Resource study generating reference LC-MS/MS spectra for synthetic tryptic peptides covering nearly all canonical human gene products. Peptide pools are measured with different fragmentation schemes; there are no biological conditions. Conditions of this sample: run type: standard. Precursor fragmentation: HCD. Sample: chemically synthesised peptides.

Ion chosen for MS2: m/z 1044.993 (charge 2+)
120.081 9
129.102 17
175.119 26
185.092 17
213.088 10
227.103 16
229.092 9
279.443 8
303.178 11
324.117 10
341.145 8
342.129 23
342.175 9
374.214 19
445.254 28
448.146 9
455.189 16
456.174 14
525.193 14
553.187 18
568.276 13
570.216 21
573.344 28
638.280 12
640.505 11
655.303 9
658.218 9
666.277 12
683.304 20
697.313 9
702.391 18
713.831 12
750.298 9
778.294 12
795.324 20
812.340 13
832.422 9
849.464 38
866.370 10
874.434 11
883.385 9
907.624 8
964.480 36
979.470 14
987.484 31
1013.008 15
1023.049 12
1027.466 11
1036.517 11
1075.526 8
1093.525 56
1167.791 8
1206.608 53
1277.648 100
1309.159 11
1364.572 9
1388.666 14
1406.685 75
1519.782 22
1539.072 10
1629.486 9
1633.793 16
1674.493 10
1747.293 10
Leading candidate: DPENNLEALEDFEKAAGAR (99%)
Mods: none
Formula: C88H137N25O34
Theoretical neutral mass: 2087.9760 Da
Bonds covered: 17 of 18
Order not fixed by the main ion series: G17-A18
Fragment annotation: immonium F 120.08 | y1 175.12 | a2 185.09 | b2 213.09 | internal PE 227.10 | internal NN 229.09 | y3 303.18 | b3-H2O 324.12 | internal PEN 341.15 | b3 342.13 | internal NNL 342.18 | y4 374.21 | y5 445.25 | internal PENN 455.19 | b4 456.17 | b5-NH3 553.19 | internal PENNL 568.28 | b5 570.22 | y6 573.34 | a6 655.30 | b6-NH3 666.28 | b6 683.30 | internal PENNLE 697.31 | y7 702.39 | b7-NH3 795.32 | b7 812.34 | y8-NH3 832.42 | y8 849.46 | b8-NH3 866.37 | y16++ 874.43 | b8 883.39 | y9 964.48 | y18++ 987.48 | y10-H2O 1075.53 | y10 1093.53 | y11 1206.61 | y12 1277.65 | y13-H2O 1388.67 | y13 1406.69 | y14 1519.78 | y15 1633.79